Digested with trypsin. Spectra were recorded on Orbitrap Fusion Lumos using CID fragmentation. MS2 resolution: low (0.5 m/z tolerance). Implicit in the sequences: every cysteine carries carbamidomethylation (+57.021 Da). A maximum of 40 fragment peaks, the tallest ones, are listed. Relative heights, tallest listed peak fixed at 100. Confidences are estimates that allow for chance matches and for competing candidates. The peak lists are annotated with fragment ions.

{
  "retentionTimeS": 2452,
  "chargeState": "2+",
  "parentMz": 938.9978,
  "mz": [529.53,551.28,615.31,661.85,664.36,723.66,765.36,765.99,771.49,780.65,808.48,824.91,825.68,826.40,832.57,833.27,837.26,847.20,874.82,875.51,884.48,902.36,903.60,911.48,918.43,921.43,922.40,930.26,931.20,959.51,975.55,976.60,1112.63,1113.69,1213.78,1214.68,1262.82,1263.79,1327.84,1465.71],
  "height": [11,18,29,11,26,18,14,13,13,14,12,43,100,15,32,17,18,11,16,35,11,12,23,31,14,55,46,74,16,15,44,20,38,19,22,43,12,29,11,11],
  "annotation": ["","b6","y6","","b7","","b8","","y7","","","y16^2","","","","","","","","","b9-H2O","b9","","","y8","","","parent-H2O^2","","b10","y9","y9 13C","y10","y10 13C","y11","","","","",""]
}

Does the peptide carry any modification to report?
No, nothing to report.

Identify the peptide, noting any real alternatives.
LDAGGHLTHGFRPNISGK
Posterior probability: 0.99

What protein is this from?
Serine hydroxymethyltransferase (glyA, U1FBK2), residues 172 to 189.

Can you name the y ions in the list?
y6, y7, y8, y9, y10, y11 and y16.

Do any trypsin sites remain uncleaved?
None.